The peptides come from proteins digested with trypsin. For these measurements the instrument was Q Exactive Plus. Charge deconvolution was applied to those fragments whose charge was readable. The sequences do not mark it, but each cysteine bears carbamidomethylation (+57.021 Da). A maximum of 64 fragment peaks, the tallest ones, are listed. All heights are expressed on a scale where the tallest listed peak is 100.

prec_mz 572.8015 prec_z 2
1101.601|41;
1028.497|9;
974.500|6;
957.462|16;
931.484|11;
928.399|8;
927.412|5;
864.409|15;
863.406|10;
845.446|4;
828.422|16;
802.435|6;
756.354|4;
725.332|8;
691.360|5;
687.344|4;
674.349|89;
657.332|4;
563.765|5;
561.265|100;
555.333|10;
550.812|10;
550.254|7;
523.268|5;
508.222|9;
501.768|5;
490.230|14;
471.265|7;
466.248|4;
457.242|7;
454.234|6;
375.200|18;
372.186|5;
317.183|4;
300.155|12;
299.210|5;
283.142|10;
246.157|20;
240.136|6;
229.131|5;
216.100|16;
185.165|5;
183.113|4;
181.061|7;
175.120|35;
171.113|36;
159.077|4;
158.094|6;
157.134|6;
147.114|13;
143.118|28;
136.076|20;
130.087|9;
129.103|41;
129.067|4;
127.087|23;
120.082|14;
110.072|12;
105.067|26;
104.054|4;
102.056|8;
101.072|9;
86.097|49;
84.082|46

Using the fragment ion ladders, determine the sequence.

Given a precursor m/z of 572.8015 and a charge of 2+, the neutral mass equals 1143.588 Da.

y series from the C-terminal end, starting value H2O + H+ (19.018):
y1 175.120: +156.102 = R
y2 246.157: +71.037 = A
y3 375.200: +129.043 = E
y4 490.230: +115.030 = D
y5 561.265: +71.035 = A
y6 674.349: +113.084 = L/I
y7 845.446: +171.097 = K(+43.01)
y8 974.500: +129.054 = E
What is left from the last y ion to MH+: 170.10 = perhaps A + V, or G + L/I (order unknown)

We read the b series from the N-terminus, starting from a proton (1.007):
b2 171.113: +170.106 = perhaps A + V, or G + L/I (order unknown)
b3 300.155: +129.042 = E

So far the sequence reads [gap 170.106]EK[Carbamyl]LADEAR, with masses in place of the unread parts. Leu and Ile weigh the same, so both are written L.

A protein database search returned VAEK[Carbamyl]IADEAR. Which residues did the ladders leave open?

- VA: calculated 170.106, observed 170.106
The peptide's calculated mass is 1143.588 Da.

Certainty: fairly high
Peak annotations: 561.27 -> y5 | 674.35 -> y6 | 86.10 -> imm(L/I) | 171.11 -> b2 | 175.12 -> y1 | 143.12 -> a2 | 246.16 -> y2 | 375.20 -> y3 | 957.46 -> y8-NH3 | 828.42 -> y7-NH3 | 490.23 -> y4 | 300.16 -> b3 | 1028.50 -> y9-NH3 | 102.06 -> imm(E) | 158.09 -> y1-NH3 | 454.23 -> b4-NH3 | 974.50 -> y8 | 523.27 -> y9^2+ | 372.19 -> internal AEK[Carbamyl] | 229.13 -> y2-NH3 | 845.45 -> y7